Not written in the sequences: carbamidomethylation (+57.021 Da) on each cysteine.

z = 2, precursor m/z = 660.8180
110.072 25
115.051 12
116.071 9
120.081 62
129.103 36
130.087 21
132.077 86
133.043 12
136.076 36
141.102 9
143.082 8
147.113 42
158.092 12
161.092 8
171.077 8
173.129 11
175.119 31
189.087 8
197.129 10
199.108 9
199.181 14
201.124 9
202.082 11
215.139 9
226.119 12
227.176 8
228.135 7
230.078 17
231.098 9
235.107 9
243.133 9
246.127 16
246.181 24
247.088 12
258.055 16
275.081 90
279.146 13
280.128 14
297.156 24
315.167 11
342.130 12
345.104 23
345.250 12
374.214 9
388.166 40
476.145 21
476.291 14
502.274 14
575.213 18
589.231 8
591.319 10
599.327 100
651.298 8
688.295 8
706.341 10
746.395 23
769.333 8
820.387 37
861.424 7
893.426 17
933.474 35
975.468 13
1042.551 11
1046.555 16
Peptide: NCLINDDMVVK 99%
PTMs: only the fixed ones; Elemental formula: C54H93N15O19S2; Theoretical neutral mass: 1319.6214 Da; Precursor mass error: +0.1 ppm; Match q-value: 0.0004; Neutral mass: 1319.621 Da; Stretches of unproven order: N1-C2
Annotation:
275.081,b2
147.113,y1
388.166,b3
820.387,y7
129.103,y1-H2O
933.474,y8
246.181,y2
345.104,int NDD
130.087,y1-NH3
476.145,int NDDM
1046.555,y9
258.055,b2-NH3
476.291,y4
247.088,a2
133.043,imm C(cam)
345.250,y3
591.319,y5
706.341,y6

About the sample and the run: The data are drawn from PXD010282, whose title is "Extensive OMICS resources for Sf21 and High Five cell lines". The study covers Spodoptera frugiperda and Trichoplusia ni. Sample details: strain: Sf21; material: cells; extract: tryptic peptides, high pH reversed-phase prefractionated; method: MaxQuant Andromeda peak list, HCD FTMS. Cleavage enzyme: trypsin. The software merged each recognised isotope cluster into one peak at charge 1.